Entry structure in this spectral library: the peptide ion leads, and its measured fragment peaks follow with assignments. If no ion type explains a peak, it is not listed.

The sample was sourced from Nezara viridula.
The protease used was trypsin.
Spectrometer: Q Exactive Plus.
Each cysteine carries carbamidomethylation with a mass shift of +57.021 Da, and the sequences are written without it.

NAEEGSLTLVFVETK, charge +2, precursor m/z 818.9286
129.102 | 37% [y1-H2O]
158.092 | 57% [a2]
169.060 | 20% [b2-NH3]
186.087 | 100% [b2]
241.080 | 17% [internal EE-H2O]
248.160 | 21% [y2]
259.092 | 21% [internal EE]
298.102 | 23% [b3-NH3]
315.130 | 56% [b3]
359.191 | 24% [y3-H2O]
377.201 | 21% [y3]
476.268 | 30% [y4]
623.340 | 74% [y5]
722.407 | 40% [y6]
835.482 | 35% [y7]
936.540 | 64% [y8]
1049.622 | 34% [y9]
1136.645 | 20% [y10]
1193.677 | 74% [y11]
1322.718 | 50% [y12]
1451.756 | 32% [y13]
P(correct): 99%